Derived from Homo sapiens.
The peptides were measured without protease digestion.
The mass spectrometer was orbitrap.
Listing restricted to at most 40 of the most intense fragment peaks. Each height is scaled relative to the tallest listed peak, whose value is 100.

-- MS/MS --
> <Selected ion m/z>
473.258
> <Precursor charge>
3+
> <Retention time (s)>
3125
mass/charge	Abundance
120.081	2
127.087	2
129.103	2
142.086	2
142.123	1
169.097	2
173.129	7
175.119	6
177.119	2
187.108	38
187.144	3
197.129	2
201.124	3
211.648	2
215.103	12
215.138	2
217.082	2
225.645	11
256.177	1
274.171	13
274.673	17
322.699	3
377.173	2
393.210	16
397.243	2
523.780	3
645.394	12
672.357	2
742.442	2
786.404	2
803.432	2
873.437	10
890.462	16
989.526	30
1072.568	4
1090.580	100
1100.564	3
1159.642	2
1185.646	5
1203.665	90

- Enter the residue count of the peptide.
  Peptide length = 13 residues.

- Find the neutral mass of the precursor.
  Take the m/z, subtract 1.00728, multiply what remains by 3, and you get 1416.752 Da.

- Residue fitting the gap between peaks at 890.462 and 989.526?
  Measured gap 99.064 versus residue mass 99.068: a match to valine (V).

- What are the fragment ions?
  y1 175.119
y7 803.432
y8 890.462
y9 989.526
y10 1090.580
y11 1203.665
b2 215.103
b8 786.404
y6-NH3 672.357
y8-NH3 873.437
y10-H2O 1072.568
y11-H2O 1185.646
a2 187.108
int(TV-CO) 173.129
int(IT-CO) 187.144
int(IT-H2O) 197.129
int(TV) 201.124
int(IT) 215.138

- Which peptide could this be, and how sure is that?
  DVITVSNGGRIMR, 0.99

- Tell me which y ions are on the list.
  y1, y7, y8, y9, y10 and y11.

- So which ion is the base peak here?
  The ion y10 accounts for m/z 1090.580: the last 10 residues (TVSNGGRIMR), charge 1+.

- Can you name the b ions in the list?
  b2 and b8.